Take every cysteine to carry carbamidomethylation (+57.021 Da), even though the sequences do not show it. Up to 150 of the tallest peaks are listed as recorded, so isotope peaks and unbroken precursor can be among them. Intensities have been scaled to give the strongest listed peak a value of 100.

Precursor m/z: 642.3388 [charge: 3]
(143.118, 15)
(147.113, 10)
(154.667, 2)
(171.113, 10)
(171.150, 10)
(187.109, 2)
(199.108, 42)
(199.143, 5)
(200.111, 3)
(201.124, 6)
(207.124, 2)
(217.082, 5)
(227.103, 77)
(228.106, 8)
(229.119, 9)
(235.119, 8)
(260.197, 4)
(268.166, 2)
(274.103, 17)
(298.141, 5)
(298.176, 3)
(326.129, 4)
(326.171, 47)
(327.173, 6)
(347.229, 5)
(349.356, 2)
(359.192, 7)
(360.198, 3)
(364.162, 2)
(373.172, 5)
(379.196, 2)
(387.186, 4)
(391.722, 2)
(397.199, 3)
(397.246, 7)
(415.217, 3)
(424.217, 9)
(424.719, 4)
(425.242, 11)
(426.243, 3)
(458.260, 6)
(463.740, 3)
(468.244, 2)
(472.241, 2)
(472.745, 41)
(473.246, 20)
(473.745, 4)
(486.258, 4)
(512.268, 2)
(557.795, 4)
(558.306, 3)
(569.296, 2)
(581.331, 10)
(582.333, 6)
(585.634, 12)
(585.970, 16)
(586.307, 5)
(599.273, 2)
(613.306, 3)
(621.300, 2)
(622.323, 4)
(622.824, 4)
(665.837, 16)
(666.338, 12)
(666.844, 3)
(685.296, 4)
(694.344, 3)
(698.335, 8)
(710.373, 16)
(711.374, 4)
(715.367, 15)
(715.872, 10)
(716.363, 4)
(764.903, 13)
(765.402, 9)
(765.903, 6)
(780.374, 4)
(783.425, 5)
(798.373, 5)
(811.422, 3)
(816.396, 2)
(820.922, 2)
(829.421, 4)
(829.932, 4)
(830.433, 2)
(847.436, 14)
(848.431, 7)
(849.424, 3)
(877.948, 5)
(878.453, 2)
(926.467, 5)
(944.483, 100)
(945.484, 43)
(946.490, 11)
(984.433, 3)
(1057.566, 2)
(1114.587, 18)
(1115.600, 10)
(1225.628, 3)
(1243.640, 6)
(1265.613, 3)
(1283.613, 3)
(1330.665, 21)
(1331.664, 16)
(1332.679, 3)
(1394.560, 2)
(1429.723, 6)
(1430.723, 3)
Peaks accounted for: 147.113 y_1 +K, 260.197 y_2 +L, 347.229 y_3 +S, 581.331 y_5 +SF, 710.373 y_6 +E, 847.436 y_7 +H, 424.217 y_7 2+, 944.483 y_8 +P, 472.745 y_8 2+, 1057.566 y_9 +L, 1114.587 y_10 +G, 557.795 y_10 2+, 1243.640 y_11 +E, 622.323 y_11 2+, 1330.665 y_12 +S, 665.837 y_12 2+, 1429.723 y_13 +V, 715.367 y_13 2+, 764.903 y_14 2+ +V, 829.421 y_15 2+ +E, 877.948 y_16 2+ +P, 585.634 y_16 3+, 171.113 b_2 +VA, 268.166 b_3 +P, 811.422 b_8, 415.217 y_7-H2O 2+, 926.467 y_8-H2O, 463.740 y_8-H2O 2+, 1225.628 y_11-H2O, 613.306 y_11-H2O 2+, 820.922 y_15-NH3 2+, 379.196 b_4-H2O, 143.118 a_2, 783.425 a_8, 171.150 internal VV-CO, 187.109 internal VS, 199.108 internal PE-CO, 199.143 internal VV, 201.124 internal SL, 207.124 internal PH-CO, 217.082 internal SE, 227.103 internal PE, 229.119 internal EV, 235.119 internal PH, 274.103 internal SEG, 298.141 internal APE, 326.171 internal PEV, 364.162 internal PHE, 373.172 internal VSEG, 387.186 internal SEGL, 425.242 internal PEVV, 512.268 internal PEVVS, 685.296 internal PHESFS, 200.111 internal PE-CO M+1, 228.106 internal PE M+1, 327.173 internal PEV M+1, 424.719 y_7 2+ M+1, 426.243 internal PEVV M+1, 473.246 y_8 2+ M+1, 473.745 y_8 2+ M+2, 582.333 y_5 M+1, 585.970 y_16 3+ M+1, 586.307 y_16 3+ M+2, 622.824 y_11 2+ M+1, 666.338 y_12 2+ M+1, 666.844 y_12 2+ M+2, 711.374 y_6 M+1, 715.872 y_13 2+ M+1, 765.402 y_14 2+ M+1, 765.903 y_14 2+ M+2, 878.453 y_16 2+ M+1, 945.484 y_8 M+1, 946.490 y_8 M+2, 1115.600 y_10 M+1, 1331.664 y_12 M+1, 1430.723 y_13 M+1
Interpretation: VAPEVVSEGLPHESFSLK
Est. probability: 0.99
Next best: none in contention
Chemical formula: C87H137N21O28; Calculated monoisotopic mass: 1923.9942 Da; Intensity explained: 89%; Neutral mass: 1923.995 Da; Order not fixed by the main ion series: V1-A2, S14-F15

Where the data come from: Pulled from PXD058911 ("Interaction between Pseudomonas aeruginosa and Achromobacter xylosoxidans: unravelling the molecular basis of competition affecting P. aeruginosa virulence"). The study's record names Pseudomonas aeruginosa and Achromobacter xylosoxidans. The study examines how interaction with Achromobacter xylosoxidans reduces the virulence of Pseudomonas aeruginosa, using label-free proteomics. Protein cleavage by trypsin. Acquisition instrument: Q Exactive HF.